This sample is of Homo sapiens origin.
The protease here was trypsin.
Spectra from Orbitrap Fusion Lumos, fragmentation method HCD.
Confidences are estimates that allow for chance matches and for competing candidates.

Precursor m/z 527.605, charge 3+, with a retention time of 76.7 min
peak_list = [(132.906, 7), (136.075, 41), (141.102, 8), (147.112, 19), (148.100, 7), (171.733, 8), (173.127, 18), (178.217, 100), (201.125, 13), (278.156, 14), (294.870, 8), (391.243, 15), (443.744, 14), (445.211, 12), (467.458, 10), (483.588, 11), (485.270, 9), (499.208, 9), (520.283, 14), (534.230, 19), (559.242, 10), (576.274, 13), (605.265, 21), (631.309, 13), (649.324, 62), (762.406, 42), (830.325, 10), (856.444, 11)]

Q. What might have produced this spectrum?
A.
#1 QAYVDK(gg)LEELMK 99%

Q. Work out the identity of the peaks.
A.
  136.075 Y immonium
  147.112 y1
  278.156 y2
  391.243 y3
  445.211 b4-NH3
  485.270 internal K(gg)LE
  520.283 y4
  559.242 b5-H2O
  631.309 y5-H2O
  649.324 y5
  762.406 y6